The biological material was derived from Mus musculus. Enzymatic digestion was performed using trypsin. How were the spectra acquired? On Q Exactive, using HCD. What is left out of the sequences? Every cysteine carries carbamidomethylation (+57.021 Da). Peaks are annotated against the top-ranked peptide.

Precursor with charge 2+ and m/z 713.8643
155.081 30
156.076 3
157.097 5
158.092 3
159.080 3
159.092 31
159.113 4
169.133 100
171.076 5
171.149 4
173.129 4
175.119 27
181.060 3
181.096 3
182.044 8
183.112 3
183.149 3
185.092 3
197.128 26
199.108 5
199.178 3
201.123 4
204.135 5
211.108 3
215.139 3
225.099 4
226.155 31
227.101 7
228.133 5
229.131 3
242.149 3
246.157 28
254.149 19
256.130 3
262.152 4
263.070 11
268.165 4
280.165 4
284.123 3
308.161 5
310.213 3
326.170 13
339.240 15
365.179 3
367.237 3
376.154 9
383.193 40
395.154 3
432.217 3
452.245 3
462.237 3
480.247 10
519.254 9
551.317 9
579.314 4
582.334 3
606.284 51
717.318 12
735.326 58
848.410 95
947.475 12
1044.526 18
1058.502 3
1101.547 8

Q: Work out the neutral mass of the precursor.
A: 1425.714 Da = 2 × (m/z − 1.00728).

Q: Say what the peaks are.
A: y(1) +R = 175.119, y(2) +A = 246.157, y(4) +GE = 432.217, y(5) +S = 519.254, y(6) +S = 606.284, y(7) +E = 735.326, y(8) +L = 848.410, y(9) +V = 947.475, y(10) +P = 1044.526, y(11) +G = 1101.547, b(3) +(pyro)-QTL = 326.170, b(4) +G = 383.193, b(5) +P = 480.247, b(6) +V = 579.314, y(1)-NH3 = 158.092, y(2)-NH3 = 229.131, y(7)-H2O = 717.318, b(3)-H2O = 308.161, b(4)-H2O = 365.179, b(5)-H2O = 462.237, a(2) = 185.092, a(6) = 551.317, int. GP = 155.081, int. PV-CO = 169.133, int. PV = 197.128, int. TL = 215.139, int. GPV = 254.149, int. LGP = 268.165, int. PVL = 310.213

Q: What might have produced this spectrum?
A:
1) (pyro)-QTLGPVLESSGEAR, confident

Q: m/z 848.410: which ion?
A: m/z 848.410 is y(8): the last 8 residues (LESSGEAR), charge 1+.

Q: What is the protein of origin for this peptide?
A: Oxysterol-binding protein-related protein 3 (Osbpl3, Q9DBS9), residues 464 to 477 (other genes whose proteins hold it: 1).

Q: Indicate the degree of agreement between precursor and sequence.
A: The mass error is +2.9 ppm, as the calculated m/z is 713.8623.

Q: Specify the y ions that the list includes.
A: y1, y2, y4, y5, y6, y7, y8, y9, y10 and y11.